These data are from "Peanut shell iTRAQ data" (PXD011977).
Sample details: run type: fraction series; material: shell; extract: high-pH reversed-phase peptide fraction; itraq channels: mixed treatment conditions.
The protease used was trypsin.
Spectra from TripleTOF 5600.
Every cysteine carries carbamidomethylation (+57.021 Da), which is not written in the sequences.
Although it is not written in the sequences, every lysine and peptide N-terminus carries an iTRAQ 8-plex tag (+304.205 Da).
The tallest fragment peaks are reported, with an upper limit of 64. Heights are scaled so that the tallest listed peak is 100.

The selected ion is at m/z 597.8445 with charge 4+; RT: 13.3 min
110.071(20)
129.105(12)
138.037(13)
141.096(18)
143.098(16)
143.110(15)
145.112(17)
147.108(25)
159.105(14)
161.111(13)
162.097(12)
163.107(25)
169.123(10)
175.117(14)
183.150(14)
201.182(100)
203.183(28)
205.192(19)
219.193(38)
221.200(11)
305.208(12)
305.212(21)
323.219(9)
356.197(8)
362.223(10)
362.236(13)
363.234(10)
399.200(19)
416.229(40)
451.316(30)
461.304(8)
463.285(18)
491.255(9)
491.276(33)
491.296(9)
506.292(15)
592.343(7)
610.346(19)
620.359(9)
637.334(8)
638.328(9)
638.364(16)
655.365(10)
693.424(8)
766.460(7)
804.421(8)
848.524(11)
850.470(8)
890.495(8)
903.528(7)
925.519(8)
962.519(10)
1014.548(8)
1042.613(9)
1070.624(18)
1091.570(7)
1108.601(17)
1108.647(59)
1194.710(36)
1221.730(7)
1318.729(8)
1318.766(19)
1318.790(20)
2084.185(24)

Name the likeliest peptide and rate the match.
GEFKPLPYKPGSR - 0.99

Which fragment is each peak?
y1 = 175.117, whole tag = 305.212, b1 = 362.236, y4-NH3 = 399.200, y4 = 416.229, a2 = 463.285, b2 = 491.276, y6^2 = 506.292, a3 = 610.346, int PYK = 693.424, y5 = 848.524, b4 = 1070.624, y7 = 1108.647, precursor^2 = 1194.710, y8 = 1221.730, y9 = 1318.790